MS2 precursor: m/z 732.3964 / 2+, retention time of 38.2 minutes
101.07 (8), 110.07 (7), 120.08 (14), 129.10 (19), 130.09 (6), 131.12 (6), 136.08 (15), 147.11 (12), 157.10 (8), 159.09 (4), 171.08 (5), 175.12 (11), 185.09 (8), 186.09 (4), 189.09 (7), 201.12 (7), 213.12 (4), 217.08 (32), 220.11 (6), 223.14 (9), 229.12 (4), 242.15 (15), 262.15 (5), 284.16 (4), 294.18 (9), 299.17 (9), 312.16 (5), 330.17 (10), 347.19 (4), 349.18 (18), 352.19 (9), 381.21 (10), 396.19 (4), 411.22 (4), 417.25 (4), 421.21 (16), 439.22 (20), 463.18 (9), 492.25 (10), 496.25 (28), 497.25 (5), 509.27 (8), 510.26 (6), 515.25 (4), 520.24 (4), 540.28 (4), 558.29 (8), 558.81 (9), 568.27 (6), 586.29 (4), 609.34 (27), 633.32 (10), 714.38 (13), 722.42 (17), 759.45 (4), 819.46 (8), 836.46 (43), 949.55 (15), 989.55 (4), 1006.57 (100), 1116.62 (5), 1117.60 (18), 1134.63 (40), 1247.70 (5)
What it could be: {"TDIQGLNLLFSSR": "99%"}
Error: +0.2 ppm | Intensity explained: 61% | Backbone bonds with an ion: 11 of 12 | Observed mass: 1462.778 Da | Stretches of unproven order: T1-D2
Fragment ions:
1006.57: y9
836.46: y7
1134.63: y10
217.08: b2
496.25: y4
609.34: y5
349.18: y3
1117.60: y10-NH3
722.42: y6
242.15: internal-IQ
949.55: y8
120.08: immonium F
175.12: y1
330.17: b3
299.17: internal-IQG
558.81: y10-H2O^2
101.07: immonium Q
189.09: a2
201.12: internal-DI-CO
1247.70: y11
262.15: y2
312.16: b3-H2O
1116.62: y10-H2O
515.25: b5
186.09: internal-QG
229.12: internal-DI

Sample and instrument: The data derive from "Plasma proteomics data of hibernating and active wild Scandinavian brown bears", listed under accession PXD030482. The sample derives from Ursus arctos arctos. Experimental condition: material: blood plasma (EDTA); extract: 50K MWCO filter permeate. Protease: trypsin. Acquired on Q Exactive HF with HCD.